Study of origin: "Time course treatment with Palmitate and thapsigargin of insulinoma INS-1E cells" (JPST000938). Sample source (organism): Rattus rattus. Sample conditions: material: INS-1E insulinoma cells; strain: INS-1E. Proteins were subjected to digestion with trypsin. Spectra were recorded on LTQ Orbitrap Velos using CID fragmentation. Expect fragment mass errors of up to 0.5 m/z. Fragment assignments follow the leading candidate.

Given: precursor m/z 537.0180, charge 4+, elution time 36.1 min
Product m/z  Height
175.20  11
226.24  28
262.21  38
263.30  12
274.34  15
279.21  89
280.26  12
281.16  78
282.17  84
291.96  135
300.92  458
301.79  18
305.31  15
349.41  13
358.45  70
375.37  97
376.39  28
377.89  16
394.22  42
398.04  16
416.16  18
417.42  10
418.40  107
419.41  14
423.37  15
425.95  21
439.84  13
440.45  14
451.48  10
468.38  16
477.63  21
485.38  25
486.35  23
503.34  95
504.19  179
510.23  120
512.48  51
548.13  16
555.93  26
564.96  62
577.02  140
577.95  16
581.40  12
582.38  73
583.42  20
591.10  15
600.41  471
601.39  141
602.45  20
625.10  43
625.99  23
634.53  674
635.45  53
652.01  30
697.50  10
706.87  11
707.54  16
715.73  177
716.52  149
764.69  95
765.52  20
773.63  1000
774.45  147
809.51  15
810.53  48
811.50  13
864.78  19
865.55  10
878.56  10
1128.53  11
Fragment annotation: 375.37 is y3 +TVR; 503.34 is y4 +Q; 600.41 is y5 +P; 300.92 is y5++; 878.56 is y7 +YD; 418.40 is b1 +[iTRAQ8plex]-L; 512.48 is b6++; 634.53 is b8++ +ED; 715.73 is b9++ +Y; 773.63 is b10++ +D; 485.38 is y4-H2O; 582.38 is y5-H2O; 764.69 is b10-H2O++; 577.02 is b7++ or y14+++; 376.39 is y3 13C; 419.41 is b1 13C; 601.39 is y5 13C
Sequence: [iTRAQ8plex]-LYGRDNEDYDPQTVR
ID confidence: high
Chemical formula: C85[13C]7H141N26[15N]O32 | Theoretical neutral mass: 2144.0441 Da | Error: -0.6 ppm | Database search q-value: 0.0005 | Protein: ubiquitinyl hydrolase 1 (Usp9x, A0A0G2K2C7) | Residues: 634-648 | Residues whose order the peaks leave open: Y2-N6, E7-D8, T13-R15